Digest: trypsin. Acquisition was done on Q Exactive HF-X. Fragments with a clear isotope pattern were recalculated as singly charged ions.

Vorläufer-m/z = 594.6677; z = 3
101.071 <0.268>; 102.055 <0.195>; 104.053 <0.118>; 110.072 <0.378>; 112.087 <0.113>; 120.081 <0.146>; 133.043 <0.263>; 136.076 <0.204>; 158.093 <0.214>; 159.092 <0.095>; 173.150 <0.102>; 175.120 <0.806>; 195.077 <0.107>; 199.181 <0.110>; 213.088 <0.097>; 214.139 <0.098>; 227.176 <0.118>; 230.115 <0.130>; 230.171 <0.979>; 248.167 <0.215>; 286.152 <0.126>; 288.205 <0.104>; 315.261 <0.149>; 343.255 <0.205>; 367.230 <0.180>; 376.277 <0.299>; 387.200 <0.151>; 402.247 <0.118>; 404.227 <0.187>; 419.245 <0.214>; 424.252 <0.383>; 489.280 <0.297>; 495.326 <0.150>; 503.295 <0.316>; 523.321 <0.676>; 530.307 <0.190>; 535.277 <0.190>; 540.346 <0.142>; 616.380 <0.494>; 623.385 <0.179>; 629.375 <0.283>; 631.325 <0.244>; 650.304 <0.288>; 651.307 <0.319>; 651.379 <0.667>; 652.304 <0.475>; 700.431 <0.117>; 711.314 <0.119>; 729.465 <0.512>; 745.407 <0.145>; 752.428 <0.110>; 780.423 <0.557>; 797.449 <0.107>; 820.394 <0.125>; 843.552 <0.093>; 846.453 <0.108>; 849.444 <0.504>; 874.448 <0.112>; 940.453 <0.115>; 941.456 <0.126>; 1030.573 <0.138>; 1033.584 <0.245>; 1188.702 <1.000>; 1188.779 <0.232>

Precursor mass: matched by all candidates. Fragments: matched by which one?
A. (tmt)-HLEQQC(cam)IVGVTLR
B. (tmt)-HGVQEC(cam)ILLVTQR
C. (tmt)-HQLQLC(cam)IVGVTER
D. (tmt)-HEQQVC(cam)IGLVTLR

The peptide is (tmt)-HGVQEC(cam)ILLVTQR (B). Matched fragment ions of the b and y series: 3 for A, 11 for B, 2 for C and 3 for D.

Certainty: almost certain, 99%
Fragment ions: 230.171: tag ion | 175.120: y1 | 523.321: b3 | 651.379: b4 | 780.423: b5 | 729.465: y6 | 616.380: y5 | 424.252: b2 | 110.072: Imm-H | 503.295: y4 | 101.071: Imm-Q | 133.043: Imm-C(cam) | 158.093: y1-NH3 | 102.055: Imm-E | 404.227: y3 | 367.230: b1 | 623.385: a4 | 387.200: y3-NH3 | 495.326: a3 | 941.456: b6 M+1 | 286.152: y2-NH3 | 940.453: b6 | 112.087: Imm-R-NH3 | 752.428: a5